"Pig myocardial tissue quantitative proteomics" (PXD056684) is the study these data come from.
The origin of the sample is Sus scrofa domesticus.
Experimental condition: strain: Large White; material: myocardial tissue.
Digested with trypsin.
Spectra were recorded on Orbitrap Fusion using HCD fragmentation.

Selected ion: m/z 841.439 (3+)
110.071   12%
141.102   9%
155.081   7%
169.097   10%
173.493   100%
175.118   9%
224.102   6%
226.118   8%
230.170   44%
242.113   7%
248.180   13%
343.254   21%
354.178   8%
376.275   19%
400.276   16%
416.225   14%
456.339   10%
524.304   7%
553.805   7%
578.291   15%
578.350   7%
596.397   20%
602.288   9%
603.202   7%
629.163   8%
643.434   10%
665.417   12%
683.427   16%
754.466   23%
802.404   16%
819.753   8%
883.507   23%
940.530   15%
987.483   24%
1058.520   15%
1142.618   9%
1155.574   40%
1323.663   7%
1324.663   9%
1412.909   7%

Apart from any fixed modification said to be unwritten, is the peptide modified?
Yes, a TMT 6/10/11-plex tag on the N-terminus.

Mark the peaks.
141.102: int(PA-CO)
155.081: int(GP)
169.097: int(PA)
175.118: y1
224.102: int(SGP-H2O)
226.118: int(GPA)
230.170: intact tag
242.113: int(SGP)
343.254: b1
354.178: int(PAGQ)
400.276: b2
416.225: y4
578.291: y12++
596.397: b4
602.288: y6
665.417: b5-H2O
683.427: b5
754.466: b6
802.404: y8
883.507: b7
940.530: b8
987.483: y10
1058.520: y11
1142.618: b10
1155.574: y12
1323.663: y14
1324.663: y14 isotope

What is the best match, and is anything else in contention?
[TMT6plex]-LGPVSAEGTTGPAPAGQSLGESGPR [near certain, 99%]